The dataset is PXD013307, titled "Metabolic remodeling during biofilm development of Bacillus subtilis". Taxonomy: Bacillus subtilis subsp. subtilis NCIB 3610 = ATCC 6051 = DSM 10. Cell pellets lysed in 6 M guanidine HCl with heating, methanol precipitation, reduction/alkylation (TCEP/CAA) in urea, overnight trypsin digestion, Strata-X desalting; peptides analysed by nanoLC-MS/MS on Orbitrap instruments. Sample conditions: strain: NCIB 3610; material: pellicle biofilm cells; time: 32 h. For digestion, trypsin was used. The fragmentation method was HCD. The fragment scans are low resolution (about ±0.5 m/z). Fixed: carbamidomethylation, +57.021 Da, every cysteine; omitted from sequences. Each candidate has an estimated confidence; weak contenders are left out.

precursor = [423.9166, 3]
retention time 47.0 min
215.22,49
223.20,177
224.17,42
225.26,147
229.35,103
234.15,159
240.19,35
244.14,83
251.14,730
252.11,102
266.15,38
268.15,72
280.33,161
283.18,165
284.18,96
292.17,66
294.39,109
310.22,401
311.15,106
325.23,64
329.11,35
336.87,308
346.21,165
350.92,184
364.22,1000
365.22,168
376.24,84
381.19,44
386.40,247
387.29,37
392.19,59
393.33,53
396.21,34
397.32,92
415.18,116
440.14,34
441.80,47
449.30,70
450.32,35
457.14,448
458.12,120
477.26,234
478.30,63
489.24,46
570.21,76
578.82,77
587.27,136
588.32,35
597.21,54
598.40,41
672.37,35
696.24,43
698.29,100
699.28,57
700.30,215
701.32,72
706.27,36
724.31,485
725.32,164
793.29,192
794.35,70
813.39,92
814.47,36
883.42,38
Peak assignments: y2 +YK = 310.22, y3 +F = 457.14, y3++ = 229.35, y4 +I = 570.21, y6 +S(-18.01)G = 696.24, y7 +P = 793.29, y7++ = 397.32, y10++ +HLI = 578.82, y10+++ = 386.40, b2 +LH = 251.14, b3 +L = 364.22, b4 +I = 477.26, b7 +PS(-18.01)G = 700.30, b7++ = 350.92, b8 +I = 813.39, y3-NH3 = 440.14, b3-H2O = 346.21, a2 = 223.20, b3 isotope = 365.22, y3 isotope = 458.12, b4 isotope = 478.30, b7 isotope = 701.32, y7 isotope = 794.35, b8 isotope = 814.47
ID: LHLIPS(-18.01)GIFYK
ID confidence: 85%
Close rivals: anything else (prob. 15%)
PTMs: dehydration on S6; Molecular formula: C64H96N14O13; Calculated monoisotopic mass: 1268.7281 Da; Precursor error: -0.1 ppm; Explained intensity: 58%; Bonds covered: 8 of 10; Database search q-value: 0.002; Organism: Bacillus subtilis; Precursor neutral mass: 1268.728 Da; Residues the ladder does not order: S6-G7, Y10-K11